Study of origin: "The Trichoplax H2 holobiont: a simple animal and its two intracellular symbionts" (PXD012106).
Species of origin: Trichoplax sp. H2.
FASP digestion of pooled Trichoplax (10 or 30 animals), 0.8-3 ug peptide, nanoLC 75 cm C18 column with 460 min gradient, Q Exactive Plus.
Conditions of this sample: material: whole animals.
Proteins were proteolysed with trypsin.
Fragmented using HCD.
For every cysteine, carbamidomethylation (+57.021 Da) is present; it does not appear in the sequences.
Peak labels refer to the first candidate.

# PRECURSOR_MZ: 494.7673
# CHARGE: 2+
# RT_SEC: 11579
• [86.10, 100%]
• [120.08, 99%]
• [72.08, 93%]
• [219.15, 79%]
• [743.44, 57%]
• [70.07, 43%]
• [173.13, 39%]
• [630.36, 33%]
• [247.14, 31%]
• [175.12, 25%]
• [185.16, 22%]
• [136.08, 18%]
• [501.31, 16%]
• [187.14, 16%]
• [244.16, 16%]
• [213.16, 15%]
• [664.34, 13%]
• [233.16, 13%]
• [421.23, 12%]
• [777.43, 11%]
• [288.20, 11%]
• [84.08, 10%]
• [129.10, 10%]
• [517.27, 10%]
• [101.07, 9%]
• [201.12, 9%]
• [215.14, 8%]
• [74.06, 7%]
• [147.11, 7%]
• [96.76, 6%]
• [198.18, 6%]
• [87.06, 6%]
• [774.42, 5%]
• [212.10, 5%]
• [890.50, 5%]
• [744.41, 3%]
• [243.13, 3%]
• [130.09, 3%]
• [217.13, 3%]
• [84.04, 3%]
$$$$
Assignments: 147.11 (y1), 244.16 (y2), 517.27 (y4), 630.36 (y5), 744.41 (y6), 421.23 (y7++), 129.10 (y1-H2O), 130.09 (y1-NH3), 217.13 (a2), 70.07 (P immonium), 84.08 (K-NH3 immonium), 86.10 (L/I immonium), 87.06 (N immonium), 120.08 (F immonium)
Candidates:
* FPNLCIPK (99%)
Modifications: only the fixed ones | Elemental formula: C46H73N11O11S | Matched intensity: 40% | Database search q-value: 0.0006